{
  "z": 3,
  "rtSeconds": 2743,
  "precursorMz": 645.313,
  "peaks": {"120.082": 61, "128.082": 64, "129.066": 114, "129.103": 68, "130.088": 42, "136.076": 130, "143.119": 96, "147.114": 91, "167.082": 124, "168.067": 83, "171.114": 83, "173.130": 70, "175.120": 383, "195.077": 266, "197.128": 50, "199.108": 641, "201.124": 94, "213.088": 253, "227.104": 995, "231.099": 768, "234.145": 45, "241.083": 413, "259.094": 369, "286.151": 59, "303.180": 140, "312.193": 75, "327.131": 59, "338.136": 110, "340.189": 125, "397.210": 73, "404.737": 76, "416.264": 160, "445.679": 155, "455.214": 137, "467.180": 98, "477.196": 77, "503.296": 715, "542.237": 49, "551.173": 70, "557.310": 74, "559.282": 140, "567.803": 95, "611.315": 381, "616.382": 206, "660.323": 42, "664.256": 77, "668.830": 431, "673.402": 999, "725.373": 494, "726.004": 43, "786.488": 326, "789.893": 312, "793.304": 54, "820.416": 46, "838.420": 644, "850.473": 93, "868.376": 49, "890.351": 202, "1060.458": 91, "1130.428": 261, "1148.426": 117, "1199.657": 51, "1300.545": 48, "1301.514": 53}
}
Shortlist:
* EEPEIDSPGGDIGLSLQR, carrying a sodium ion in place of a proton (+21.982 Da) at an undetermined site (confidence 90%)
Observed mass: 1932.917 Da
Matched peaks: IG-CO internal 143.119 | IG internal 171.114 | LS-CO internal 173.130 | y1 175.120 | EP-CO internal 199.108 | LS internal 201.124 | EP internal 227.104 | a2 231.099 | b2-H2O 241.083 | b2 259.094 | y2-NH3 286.151 | y2 303.180 | b3-H2O 338.136 | PEI internal 340.189 | y3 416.264 | PEID internal 455.214 | b4-H2O 467.180 | y4 503.296 | y11-NH3++ 559.282 | y11++ 567.803 | y12++ 611.315 | y5 616.382 | y13-NH3++ 660.323 | y13++ 668.830 | y6 673.402 | y14++ 725.373 | y7 786.488 | y15++ 789.893 | y16++ 838.420 | b11-H2O 1130.428 | b13-H2O 1300.545

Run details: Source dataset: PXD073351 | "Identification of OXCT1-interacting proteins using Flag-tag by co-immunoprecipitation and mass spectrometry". Source species: Homo sapiens. Sample conditions: strain: Huh7; material: cells; extract: Flag immunoprecipitate, in-gel trypsin digest. Digest: trypsin. Fragmentation: HCD; instrument: Q Exactive HF-X.